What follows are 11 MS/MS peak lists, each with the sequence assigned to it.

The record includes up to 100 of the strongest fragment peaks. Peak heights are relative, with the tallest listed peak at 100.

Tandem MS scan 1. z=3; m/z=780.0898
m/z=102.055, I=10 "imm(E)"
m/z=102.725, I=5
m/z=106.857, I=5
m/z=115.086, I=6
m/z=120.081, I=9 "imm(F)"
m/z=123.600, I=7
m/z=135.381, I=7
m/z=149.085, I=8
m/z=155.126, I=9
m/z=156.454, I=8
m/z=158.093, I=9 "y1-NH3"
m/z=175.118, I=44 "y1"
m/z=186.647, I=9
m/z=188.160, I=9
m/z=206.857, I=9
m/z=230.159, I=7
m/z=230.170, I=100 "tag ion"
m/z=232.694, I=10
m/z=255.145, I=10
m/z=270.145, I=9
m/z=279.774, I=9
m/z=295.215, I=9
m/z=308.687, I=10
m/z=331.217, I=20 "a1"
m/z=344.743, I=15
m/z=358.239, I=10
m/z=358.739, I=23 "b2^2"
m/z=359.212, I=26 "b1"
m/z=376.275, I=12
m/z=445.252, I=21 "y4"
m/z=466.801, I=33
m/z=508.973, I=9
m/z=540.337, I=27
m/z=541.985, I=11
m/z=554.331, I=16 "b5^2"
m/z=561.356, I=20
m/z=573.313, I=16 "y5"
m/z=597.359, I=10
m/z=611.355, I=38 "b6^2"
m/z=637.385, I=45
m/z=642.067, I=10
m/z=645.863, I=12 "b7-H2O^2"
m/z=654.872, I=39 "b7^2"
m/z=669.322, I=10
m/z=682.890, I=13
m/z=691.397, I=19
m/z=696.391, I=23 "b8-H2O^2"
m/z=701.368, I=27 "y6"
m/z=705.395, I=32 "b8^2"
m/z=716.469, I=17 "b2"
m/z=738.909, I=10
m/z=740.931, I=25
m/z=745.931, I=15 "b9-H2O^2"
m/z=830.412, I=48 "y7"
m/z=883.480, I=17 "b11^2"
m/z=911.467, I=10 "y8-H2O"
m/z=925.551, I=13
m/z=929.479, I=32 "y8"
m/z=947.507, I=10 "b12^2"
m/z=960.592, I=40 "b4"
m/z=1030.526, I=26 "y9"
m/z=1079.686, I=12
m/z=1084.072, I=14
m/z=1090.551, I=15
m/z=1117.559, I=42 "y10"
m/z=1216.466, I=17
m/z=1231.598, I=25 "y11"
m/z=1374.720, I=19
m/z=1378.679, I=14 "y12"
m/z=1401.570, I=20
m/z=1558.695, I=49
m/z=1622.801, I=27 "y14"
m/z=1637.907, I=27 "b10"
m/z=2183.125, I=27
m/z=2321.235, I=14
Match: (+229.16)-EK(+229.16)PFFNSTVEQQAQAR (0.99)
Modified residues: a TMT 6/10/11-plex tag on the N-terminus and a TMT 6/10/11-plex tag on K2; Elemental formula: C98[13C]8H166N26[15N]2O31; Precursor mass error: -0.3 ppm

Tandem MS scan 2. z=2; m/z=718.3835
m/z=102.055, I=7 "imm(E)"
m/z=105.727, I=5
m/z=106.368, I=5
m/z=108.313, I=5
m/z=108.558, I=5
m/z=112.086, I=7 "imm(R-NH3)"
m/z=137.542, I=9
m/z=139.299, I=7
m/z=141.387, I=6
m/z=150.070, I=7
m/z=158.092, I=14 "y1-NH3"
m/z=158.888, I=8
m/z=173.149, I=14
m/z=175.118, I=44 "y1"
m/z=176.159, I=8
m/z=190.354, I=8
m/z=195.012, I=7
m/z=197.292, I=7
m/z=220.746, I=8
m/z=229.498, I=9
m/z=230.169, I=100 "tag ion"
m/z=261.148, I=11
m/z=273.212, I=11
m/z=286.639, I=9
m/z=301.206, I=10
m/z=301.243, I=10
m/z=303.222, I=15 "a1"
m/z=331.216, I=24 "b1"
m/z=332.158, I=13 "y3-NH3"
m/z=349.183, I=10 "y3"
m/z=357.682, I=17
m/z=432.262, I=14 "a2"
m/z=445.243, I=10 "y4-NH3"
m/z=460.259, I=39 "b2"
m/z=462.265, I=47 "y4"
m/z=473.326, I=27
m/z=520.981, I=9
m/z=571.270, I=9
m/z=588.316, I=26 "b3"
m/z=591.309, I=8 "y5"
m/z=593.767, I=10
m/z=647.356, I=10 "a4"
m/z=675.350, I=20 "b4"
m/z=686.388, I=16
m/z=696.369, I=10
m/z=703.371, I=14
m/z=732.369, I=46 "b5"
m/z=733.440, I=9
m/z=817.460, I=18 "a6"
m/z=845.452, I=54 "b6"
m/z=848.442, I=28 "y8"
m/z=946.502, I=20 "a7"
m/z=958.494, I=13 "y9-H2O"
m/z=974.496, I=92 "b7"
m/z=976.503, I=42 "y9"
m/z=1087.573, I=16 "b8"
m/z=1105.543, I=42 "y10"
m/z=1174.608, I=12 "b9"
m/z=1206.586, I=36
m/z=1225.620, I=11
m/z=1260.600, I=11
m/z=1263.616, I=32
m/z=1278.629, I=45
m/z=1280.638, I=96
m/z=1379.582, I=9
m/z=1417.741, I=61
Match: (+229.16)-TEQSGLELSSR (0.99)
Modified residues: a TMT 6/10/11-plex tag on the N-terminus; Elemental formula: C56[13C]4H103N16[15N]O23; Precursor mass error: +0.5 ppm

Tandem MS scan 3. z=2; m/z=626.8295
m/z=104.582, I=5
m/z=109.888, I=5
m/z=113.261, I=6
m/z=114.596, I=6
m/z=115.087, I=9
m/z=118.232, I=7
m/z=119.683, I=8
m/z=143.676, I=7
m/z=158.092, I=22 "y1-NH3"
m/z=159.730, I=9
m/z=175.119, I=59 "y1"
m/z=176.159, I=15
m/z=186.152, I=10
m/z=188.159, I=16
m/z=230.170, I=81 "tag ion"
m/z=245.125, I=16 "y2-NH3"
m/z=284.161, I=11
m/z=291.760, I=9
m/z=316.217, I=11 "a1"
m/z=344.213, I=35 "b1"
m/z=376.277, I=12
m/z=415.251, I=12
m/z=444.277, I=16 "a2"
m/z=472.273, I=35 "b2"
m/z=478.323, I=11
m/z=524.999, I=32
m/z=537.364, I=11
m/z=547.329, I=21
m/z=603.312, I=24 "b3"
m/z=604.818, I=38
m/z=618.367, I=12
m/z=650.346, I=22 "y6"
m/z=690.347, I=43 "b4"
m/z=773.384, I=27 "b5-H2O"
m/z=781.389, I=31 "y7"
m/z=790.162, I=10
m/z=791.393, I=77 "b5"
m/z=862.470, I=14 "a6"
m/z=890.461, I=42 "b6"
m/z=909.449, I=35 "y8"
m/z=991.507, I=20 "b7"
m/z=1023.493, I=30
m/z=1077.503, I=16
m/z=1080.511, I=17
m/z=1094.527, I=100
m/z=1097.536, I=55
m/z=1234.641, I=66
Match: (+229.16)-NQMSTVTSR (0.99)
Modified residues: a TMT 6/10/11-plex tag on the N-terminus; Elemental formula: C47[13C]4H90N15[15N]O18S; Precursor mass error: +0.0 ppm

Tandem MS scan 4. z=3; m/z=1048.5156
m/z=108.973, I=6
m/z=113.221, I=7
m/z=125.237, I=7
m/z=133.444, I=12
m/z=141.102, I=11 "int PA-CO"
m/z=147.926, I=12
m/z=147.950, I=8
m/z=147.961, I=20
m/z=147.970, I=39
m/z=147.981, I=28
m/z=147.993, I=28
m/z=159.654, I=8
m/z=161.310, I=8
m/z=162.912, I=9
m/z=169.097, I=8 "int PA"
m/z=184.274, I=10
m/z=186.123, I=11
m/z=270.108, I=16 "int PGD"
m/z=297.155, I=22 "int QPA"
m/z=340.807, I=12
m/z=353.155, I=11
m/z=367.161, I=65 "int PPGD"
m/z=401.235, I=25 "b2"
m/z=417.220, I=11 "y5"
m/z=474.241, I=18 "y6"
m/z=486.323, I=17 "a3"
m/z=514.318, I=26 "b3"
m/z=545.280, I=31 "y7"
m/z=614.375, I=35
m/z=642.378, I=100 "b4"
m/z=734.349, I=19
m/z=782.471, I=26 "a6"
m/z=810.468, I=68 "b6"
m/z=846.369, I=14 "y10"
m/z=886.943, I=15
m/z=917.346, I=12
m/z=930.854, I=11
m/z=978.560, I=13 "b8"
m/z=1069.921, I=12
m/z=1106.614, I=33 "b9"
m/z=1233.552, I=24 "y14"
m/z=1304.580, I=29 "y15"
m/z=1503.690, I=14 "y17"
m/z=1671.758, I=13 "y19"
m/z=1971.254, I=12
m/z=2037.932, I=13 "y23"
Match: (+229.16)-GNLQPAPAQPPGDPAAQASVSNGEDAGGGAGR (0.90)
Modified residues: a TMT 6/10/11-plex tag on the N-terminus; Elemental formula: C127[13C]4H208N41[15N]O48; Precursor mass error: +0.6 ppm

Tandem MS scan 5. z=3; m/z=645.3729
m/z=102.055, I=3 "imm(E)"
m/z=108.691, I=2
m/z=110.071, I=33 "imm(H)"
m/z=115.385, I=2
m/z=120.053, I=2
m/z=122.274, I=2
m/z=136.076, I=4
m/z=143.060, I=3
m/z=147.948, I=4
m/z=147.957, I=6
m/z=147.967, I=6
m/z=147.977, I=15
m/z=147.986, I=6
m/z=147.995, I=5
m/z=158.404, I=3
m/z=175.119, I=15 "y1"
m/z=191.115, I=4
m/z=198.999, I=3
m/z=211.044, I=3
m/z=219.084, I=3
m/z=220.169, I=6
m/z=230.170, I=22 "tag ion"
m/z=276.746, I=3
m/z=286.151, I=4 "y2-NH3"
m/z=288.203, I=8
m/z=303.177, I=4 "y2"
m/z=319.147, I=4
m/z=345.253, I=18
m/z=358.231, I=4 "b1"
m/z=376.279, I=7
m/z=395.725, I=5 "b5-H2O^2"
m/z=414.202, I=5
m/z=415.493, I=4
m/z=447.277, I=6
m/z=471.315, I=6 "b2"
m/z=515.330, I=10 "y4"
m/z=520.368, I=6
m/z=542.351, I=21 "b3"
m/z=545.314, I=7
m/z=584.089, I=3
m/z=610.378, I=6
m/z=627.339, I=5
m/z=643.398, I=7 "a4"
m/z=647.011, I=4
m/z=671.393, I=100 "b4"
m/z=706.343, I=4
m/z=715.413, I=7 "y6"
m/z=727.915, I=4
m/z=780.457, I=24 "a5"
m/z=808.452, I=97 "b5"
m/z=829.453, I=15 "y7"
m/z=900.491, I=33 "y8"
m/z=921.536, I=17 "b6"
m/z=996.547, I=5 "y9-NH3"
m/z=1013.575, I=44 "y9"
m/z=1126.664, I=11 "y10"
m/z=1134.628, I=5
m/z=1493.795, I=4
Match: (+229.16)-QLAEHILANAEVIQR (0.99)
Modified residues: a TMT 6/10/11-plex tag on the N-terminus; Elemental formula: C82[13C]4H145N24[15N]O25; Precursor mass error: +1.1 ppm

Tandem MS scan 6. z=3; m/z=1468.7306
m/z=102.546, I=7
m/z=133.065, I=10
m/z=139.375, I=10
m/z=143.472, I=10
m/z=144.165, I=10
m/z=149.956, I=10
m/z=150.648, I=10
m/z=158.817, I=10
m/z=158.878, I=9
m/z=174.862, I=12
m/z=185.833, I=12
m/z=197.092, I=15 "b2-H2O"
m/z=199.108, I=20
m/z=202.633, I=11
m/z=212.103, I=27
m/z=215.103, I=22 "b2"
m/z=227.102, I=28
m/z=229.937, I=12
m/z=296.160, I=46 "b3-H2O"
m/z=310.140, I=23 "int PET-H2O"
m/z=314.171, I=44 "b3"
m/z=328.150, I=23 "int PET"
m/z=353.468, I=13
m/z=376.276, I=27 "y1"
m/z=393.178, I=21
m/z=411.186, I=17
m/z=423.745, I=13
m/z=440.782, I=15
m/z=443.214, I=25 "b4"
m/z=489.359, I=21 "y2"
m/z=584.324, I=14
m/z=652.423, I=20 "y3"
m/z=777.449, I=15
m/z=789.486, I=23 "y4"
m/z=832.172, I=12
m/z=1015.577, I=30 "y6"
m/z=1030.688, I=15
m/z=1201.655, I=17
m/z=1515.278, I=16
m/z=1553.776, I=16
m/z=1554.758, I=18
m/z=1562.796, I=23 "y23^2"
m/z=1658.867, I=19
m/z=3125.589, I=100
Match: (+42.01)-ATVEPETTPTPNPPPTEEEK(+229.16)TESNQEVANPEHYIK(+229.16) (0.90)
Modified residues: acetylation on the N-terminus, a TMT 6/10/11-plex tag on K20 and a TMT 6/10/11-plex tag on K35; Elemental formula: C186[13C]8H301N45[15N]2O69; Precursor mass error: +0.0 ppm

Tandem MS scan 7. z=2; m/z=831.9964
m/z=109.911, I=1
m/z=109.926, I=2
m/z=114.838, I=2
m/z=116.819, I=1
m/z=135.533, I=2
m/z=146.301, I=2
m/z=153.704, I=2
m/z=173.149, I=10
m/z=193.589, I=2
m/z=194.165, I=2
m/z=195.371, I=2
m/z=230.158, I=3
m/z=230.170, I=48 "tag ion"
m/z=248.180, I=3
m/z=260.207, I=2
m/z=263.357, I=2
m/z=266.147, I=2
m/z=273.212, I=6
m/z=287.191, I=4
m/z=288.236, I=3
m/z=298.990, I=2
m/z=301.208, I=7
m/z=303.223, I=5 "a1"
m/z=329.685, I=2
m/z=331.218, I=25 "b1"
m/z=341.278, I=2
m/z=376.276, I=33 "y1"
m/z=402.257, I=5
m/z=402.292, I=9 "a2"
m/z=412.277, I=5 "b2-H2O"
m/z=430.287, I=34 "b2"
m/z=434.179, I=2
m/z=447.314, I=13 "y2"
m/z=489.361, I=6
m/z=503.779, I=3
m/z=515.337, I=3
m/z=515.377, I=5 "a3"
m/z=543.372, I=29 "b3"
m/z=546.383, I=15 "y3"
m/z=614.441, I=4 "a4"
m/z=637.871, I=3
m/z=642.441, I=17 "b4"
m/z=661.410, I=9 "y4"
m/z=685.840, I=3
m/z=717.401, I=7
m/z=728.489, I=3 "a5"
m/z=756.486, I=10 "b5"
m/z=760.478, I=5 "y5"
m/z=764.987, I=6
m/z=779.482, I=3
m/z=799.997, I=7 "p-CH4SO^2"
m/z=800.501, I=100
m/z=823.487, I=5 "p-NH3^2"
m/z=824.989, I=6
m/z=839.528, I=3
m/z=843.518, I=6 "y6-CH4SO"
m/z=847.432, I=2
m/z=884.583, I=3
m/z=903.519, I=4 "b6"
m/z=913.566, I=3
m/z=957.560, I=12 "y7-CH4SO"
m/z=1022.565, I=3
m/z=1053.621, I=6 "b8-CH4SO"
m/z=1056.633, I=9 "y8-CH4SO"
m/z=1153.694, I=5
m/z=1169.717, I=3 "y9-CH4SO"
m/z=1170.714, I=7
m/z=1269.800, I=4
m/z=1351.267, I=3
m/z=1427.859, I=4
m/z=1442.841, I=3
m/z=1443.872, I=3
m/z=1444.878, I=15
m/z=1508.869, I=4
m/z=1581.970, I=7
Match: (+229.16)-TVIVNM(+15.99)VDVAK(+229.16) (0.99)
Modified residues: a TMT 6/10/11-plex tag on the N-terminus, oxidation on M6 and a TMT 6/10/11-plex tag on K11; Elemental formula: C68[13C]8H133N15[15N]2O21S; Precursor mass error: -0.6 ppm

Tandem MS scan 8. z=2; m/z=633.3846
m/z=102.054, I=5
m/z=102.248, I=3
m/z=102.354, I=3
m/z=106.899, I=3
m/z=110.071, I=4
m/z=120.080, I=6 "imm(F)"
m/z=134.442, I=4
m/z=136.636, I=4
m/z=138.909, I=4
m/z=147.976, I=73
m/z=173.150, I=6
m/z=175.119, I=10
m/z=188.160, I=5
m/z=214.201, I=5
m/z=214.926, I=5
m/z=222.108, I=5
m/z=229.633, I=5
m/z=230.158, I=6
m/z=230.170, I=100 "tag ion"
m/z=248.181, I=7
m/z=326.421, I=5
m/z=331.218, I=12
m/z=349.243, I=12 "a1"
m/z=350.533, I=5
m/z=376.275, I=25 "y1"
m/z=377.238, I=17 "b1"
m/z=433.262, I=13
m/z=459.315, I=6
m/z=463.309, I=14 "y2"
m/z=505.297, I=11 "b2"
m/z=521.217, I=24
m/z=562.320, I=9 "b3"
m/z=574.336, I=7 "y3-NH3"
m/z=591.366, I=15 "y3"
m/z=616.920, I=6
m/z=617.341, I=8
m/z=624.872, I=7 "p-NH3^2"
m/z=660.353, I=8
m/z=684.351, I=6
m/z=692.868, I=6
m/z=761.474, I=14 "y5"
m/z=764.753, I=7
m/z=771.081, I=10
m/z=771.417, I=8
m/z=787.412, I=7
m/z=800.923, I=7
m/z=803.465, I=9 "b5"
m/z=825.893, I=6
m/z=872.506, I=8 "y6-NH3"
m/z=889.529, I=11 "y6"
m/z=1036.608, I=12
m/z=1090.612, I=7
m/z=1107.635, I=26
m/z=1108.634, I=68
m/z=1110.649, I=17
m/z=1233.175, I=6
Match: (+229.16)-FQGLQSK(+229.16) (0.99)
Modified residues: a TMT 6/10/11-plex tag on the N-terminus and a TMT 6/10/11-plex tag on K7; Elemental formula: C52[13C]8H98N12[15N]2O15; Precursor mass error: +0.1 ppm

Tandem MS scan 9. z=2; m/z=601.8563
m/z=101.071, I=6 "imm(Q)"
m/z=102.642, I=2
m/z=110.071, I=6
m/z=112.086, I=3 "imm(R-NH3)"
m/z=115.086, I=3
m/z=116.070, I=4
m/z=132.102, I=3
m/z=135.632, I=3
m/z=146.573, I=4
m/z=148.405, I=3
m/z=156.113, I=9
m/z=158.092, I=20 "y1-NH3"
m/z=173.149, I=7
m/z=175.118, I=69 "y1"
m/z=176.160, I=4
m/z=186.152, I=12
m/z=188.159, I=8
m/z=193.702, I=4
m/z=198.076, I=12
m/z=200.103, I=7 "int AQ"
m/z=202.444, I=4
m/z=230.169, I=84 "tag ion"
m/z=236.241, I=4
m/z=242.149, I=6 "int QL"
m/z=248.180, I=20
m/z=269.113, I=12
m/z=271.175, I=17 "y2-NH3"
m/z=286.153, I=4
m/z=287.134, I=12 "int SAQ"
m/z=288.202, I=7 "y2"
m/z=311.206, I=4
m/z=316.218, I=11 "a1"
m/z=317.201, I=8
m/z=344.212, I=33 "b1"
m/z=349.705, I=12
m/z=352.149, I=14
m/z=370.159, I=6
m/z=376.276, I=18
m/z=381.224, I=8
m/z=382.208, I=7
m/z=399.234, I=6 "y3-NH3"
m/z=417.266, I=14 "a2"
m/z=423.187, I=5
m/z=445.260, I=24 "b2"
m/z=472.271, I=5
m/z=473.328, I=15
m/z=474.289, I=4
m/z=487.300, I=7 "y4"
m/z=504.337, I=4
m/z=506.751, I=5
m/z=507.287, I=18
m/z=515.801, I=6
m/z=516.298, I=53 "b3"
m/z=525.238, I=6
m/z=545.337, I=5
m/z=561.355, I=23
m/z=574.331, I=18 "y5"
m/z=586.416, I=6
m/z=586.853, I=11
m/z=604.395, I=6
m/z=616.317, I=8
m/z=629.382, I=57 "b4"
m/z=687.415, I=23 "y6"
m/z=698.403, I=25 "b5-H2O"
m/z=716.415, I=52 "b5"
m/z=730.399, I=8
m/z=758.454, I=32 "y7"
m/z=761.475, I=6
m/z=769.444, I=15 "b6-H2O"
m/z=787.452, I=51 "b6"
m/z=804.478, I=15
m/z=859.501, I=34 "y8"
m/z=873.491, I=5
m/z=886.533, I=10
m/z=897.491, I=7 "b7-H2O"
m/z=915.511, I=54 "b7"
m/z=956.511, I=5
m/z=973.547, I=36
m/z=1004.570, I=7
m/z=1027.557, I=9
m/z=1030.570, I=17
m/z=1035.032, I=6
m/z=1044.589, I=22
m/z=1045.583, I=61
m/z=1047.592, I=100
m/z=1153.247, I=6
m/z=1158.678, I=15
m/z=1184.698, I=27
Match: (+229.16)-NTALSAQLR (0.99)
Modified residues: a TMT 6/10/11-plex tag on the N-terminus; Elemental formula: C48[13C]4H92N15[15N]O16; Precursor mass error: -0.1 ppm

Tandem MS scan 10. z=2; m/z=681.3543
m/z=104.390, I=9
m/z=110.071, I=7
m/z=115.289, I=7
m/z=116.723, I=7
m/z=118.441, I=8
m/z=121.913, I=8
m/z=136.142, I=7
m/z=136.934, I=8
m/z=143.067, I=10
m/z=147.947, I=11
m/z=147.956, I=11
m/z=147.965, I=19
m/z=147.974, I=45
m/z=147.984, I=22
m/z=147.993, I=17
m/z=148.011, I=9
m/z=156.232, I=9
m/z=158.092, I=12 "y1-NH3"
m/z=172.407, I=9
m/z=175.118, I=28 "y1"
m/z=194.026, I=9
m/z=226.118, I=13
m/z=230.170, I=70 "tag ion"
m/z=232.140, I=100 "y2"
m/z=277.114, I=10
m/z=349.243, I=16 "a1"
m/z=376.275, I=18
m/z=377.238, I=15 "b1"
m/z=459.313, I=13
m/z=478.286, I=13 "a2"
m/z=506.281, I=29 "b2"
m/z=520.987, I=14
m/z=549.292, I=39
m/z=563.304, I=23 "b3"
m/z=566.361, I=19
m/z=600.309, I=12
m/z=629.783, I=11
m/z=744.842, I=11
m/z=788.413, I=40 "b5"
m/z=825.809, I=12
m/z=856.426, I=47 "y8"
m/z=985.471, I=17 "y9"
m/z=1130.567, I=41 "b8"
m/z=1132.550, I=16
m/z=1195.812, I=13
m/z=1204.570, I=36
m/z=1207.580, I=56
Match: (+229.16)-FEGPQVQDGR (0.99)
Modified residues: a TMT 6/10/11-plex tag on the N-terminus; Elemental formula: C56[13C]4H93N16[15N]O19; Precursor mass error: +0.2 ppm

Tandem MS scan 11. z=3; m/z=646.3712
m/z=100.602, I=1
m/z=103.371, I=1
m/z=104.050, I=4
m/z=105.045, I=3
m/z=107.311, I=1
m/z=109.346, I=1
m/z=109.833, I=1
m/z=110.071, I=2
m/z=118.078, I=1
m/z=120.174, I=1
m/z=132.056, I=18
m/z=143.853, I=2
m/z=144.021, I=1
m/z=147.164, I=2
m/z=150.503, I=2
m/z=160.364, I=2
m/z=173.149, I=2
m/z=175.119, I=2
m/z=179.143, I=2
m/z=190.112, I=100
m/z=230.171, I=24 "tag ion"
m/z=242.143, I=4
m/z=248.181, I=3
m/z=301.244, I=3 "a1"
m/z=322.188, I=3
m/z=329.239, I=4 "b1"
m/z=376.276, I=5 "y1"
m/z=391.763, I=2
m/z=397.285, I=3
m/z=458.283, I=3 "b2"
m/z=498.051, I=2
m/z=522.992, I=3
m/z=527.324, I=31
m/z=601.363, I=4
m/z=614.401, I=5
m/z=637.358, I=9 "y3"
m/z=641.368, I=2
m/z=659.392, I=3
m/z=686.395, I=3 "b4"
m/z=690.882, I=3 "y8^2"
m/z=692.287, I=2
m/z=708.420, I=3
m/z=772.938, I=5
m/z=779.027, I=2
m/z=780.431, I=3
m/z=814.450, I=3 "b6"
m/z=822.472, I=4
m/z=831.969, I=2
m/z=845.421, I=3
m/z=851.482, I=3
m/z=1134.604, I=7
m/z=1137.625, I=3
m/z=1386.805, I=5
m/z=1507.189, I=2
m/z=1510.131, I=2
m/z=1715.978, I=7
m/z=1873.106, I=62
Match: (+229.16)-VEVEAGK(+229.16)ENM(+15.99)K(+229.16) (0.90)
Modified residues: a TMT 6/10/11-plex tag on the N-terminus, a TMT 6/10/11-plex tag on K7, oxidation on M10 and a TMT 6/10/11-plex tag on K11; Elemental formula: C75[13C]12H148N17[15N]3O26S; Precursor mass error: +0.5 ppm

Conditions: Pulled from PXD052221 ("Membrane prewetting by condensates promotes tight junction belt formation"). The biological source of the sample is Canis lupus familiaris. APEX2 biotin-phenol labelling, SP3 digestion with trypsin, TMT10plex labelling, high-pH fractionation into 6 fractions, nanoLC on Orbitrap Fusion Lumos, data-dependent acquisition. The digest was prepared with trypsin. The instrument used was Orbitrap Fusion Lumos.